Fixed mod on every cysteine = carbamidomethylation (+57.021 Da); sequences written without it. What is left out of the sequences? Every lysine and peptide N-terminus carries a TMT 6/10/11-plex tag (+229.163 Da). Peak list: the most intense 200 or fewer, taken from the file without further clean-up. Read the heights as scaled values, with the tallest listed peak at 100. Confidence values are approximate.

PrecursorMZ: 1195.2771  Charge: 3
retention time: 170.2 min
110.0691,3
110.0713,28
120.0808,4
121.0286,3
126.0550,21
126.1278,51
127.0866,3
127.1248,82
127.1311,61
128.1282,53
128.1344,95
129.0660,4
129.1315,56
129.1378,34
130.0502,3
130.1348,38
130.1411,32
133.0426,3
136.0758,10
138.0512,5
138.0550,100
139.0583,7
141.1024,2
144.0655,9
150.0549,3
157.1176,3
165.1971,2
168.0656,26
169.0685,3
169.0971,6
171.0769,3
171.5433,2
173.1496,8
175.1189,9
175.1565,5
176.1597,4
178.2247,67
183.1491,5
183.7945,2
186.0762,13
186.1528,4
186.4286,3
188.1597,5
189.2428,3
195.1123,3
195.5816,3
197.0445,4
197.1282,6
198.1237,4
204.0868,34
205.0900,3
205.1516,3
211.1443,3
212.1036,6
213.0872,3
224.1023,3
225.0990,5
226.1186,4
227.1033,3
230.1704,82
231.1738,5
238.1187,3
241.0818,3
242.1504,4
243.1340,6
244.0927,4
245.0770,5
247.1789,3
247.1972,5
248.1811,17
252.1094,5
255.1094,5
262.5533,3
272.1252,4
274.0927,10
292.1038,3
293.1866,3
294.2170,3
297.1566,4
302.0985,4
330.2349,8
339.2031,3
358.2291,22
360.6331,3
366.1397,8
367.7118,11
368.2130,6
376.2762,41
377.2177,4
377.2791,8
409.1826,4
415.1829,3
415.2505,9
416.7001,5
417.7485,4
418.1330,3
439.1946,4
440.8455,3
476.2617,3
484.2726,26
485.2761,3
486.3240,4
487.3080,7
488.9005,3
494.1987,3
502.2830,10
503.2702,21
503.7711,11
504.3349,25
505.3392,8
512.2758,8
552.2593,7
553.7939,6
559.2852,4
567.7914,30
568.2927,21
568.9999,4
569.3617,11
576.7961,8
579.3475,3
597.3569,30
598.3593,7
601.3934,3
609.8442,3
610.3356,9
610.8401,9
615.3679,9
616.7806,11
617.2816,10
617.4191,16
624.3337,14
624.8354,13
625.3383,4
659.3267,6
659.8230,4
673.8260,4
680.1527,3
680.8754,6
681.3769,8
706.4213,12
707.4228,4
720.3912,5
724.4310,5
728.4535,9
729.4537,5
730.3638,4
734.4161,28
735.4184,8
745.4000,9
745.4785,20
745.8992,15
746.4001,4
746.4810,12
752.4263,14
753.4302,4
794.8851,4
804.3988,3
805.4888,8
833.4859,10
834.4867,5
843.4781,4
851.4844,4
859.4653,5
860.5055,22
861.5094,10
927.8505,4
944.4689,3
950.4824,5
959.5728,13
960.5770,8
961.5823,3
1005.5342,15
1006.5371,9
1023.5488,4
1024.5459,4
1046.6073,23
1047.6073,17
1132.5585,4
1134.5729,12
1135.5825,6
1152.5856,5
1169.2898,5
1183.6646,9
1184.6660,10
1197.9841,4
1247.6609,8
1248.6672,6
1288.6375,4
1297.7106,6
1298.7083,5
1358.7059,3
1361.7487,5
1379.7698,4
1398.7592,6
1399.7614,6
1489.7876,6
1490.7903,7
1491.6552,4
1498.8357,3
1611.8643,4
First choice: QGS(+79.97)LHVGDEILEINGTNVTNHSVDQLQK
Confidence in the match: 99%
Chemical formula: C144[13C]8H250N41[15N]2O54P
Theoretical neutral mass: 3582.8085 Da
Error: +0.3 ppm
Intensity explained: 65%
Cleavages seen: 16 of 27
Neutral mass: 3582.809 Da
Identified fragments:
| m/z | ion |
|---|---|
| 110.0713 | imm H |
| 126.1278 | reporter ion |
| 127.1248 | reporter ion |
| 127.1311 | reporter ion |
| 128.1282 | reporter ion |
| 128.1344 | reporter ion |
| 129.1315 | reporter ion |
| 129.1378 | reporter ion |
| 130.1348 | reporter ion |
| 130.1411 | reporter ion |
| 225.0990 | int. HS |
| 230.1704 | intact tag |
| 231.1738 | intact tag 13C |
| 242.1504 | int. QL |
| 243.1340 | int. EI |
| 244.0927 | int. DQ |
| 245.0770 | int. DE |
| 252.1094 | int. NH |
| 272.1252 | int. VGD |
| 302.0985 | int. GDE |
| 330.2349 | a1 |
| 358.2291 | b1 |
| 367.7118 | b5-H3PO4++ |
| 368.2130 | b5-H3PO4++ 13C |
| 376.2762 | y1 |
| 377.2791 | y1 13C |
| 409.1826 | int. HVGD |
| 415.1829 | int. GDEI |
| 415.2505 | b2 |
| 416.7001 | b5++ |
| 439.1946 | int. HSVD |
| 484.2726 | b3-H3PO4 |
| 485.2761 | b3-H3PO4 13C |
| 486.3240 | y2-H2O |
| 487.3080 | y2-NH3 |
| 503.2702 | b8-H3PO4++ |
| 503.7711 | b8-H3PO4++ 13C |
| 504.3349 | y2 |
| 505.3392 | y2 13C |
| 552.2593 | b8++ |
| 567.7914 | b9-H3PO4++ |
| 568.2927 | b9-H3PO4++ 13C |
| 597.3569 | b4-H3PO4 |
| 598.3593 | b4-H3PO4 13C |
| 616.7806 | b9++ |
| 617.2816 | b9++ 13C |
| 617.4191 | y3 |
| 624.3337 | b10-H3PO4++ |
| 624.8354 | b10-H3PO4++ 13C |
| 625.3383 | b10-H3PO4++ 13C2 |
| 680.8754 | b11-H3PO4++ |
| 681.3769 | b11-H3PO4++ 13C |
| 728.4535 | y4-NH3 |
| 729.4537 | y4-NH3 13C |
| 734.4161 | b5-H3PO4 |
| 735.4184 | b5-H3PO4 13C |
| 745.4000 | b12-H3PO4++ |
| 745.4785 | y4 |
| 745.8992 | b12-H3PO4++ 13C |
| 746.4001 | b12-H3PO4++ 13C2 |
| 746.4810 | y4 13C |
| 833.4859 | b6-H3PO4 |
| 834.4867 | b6-H3PO4 13C |
| 843.4781 | y5-NH3 |
| 860.5055 | y5 |
| 861.5094 | y5 13C |
| 959.5728 | y6 |
| 960.5770 | y6 13C |
| 961.5823 | y6 13C2 |
| 1005.5342 | b8-H3PO4 |
| 1006.5371 | b8-H3PO4 13C |
| 1046.6073 | y7 |
| 1047.6073 | y7 13C |
| 1134.5729 | b9-H3PO4 |
| 1135.5825 | b9-H3PO4 13C |
| 1183.6646 | y8 |
| 1184.6660 | y8 13C |
| 1247.6609 | b10-H3PO4 |
| 1248.6672 | b10-H3PO4 13C |
| 1297.7106 | y9 |
| 1298.7083 | y9 13C |
| 1398.7592 | y10 |
| 1399.7614 | y10 13C |
| 1489.7876 | b12-H3PO4 |
| 1490.7903 | b12-H3PO4 13C |
| 1611.8643 | y12 |

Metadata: Source organism: Mus musculus. Lysis, trypsin digestion, TMT labelling, pooling, Fe-NTA phosphopeptide enrichment; nanoLC C18 180 min gradient on Orbitrap Fusion Lumos, DDA with HCD MS2 in Orbitrap. The proteins had been digested by trypsin. Acquisition details: instrument Orbitrap Fusion Lumos, fragmentation HCD.